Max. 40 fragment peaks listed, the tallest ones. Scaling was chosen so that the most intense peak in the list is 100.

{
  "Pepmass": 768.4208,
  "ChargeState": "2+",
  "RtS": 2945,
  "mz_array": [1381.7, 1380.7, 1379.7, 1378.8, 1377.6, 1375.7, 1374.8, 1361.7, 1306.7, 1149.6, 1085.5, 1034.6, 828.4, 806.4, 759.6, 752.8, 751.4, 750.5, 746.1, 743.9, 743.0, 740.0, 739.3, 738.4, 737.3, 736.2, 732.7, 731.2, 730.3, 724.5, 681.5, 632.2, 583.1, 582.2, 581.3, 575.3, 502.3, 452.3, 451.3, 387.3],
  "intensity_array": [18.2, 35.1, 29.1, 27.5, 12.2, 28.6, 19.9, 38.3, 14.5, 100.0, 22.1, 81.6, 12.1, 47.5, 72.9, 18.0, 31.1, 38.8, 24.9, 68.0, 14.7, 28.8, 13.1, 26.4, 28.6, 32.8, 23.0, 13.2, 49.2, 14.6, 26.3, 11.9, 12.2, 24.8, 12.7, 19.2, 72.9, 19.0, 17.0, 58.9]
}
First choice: [TMTpro]-TREDLDDLVR
Confidence in the match: 0.98
Lower-ranked matches: none
Modified residues: a TMTpro tag on the N-terminus | Formula: C58[13C]7H111N17[15N]2O23 | Error: -0.3 ppm | Backbone bonds with an ion: 4 of 9 | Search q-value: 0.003 | Protein's organism: Mus musculus | Observed mass: 1534.827 Da
Assignments: 387.3 [y3]; 502.3 [y4]; 730.3 [y6]; 806.4 [b4]; 1034.6 [b6]; 1149.6 [b7]; 575.3 [b7++]; 1361.7 [b9]; 681.5 [b9++]; 828.4 [y7-NH3]; 759.6 [parent-H2O++]; 731.2 [y6 iso1]

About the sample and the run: In terms of species, the sample is from Mus musculus. The sample: material: liver; mixed channels: liver from 8 mouse strains (129S1/SvImJ, A/J, C57BL/6J, CAST/EiJ, NOD/ShiLtJ, NZO/HlLtJ, PWK/PhJ, WSB/EiJ). Proteins were proteolysed with trypsin. Peptides were fragmented with CID and the spectra were recorded on Orbitrap Eclipse. The fragment scans are low resolution (about ±0.5 m/z).